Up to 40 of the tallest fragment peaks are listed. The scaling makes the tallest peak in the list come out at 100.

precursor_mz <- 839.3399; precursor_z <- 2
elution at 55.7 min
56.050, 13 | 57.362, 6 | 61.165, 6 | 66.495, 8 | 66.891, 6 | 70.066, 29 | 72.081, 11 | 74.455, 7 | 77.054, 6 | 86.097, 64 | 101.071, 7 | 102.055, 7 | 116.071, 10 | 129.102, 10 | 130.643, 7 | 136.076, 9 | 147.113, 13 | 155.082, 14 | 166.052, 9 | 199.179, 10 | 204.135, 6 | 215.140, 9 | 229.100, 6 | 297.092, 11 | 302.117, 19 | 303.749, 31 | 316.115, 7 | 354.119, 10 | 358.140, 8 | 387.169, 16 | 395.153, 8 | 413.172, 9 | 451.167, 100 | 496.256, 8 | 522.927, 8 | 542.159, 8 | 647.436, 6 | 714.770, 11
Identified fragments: 166.05 -> y1 +M[+15.9949], 297.09 -> y2 +M, 354.12 -> y3 +G, 451.17 -> y4 +P, 316.12 -> b3 +EDA, 413.17 -> b4 +P, 387.17 -> y4-CH4SO, 395.15 -> b4-H2O, 102.06 -> a1, 70.07 -> P immonium, 101.07 -> Q immonium
Top hit: EDAPMPAAGAQGMPGMM[+15.9949] (70%); EDAPMPAAGAQGMPGM[+15.9949]M (20%)
These differ only in where the modification sits.
From protein: Chaperonin GroEL (groEL, A0A3F3GZF0) | Position in protein: 524-540 | Protein's organism: Fructobacillus tropaeoli | Precursor neutral mass: 1676.665 Da

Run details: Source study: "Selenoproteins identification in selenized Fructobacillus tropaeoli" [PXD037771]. Organism: Fructobacillus tropaeoli. The protease here was trypsin. Instrument and fragmentation method: Q Exactive HF, HCD.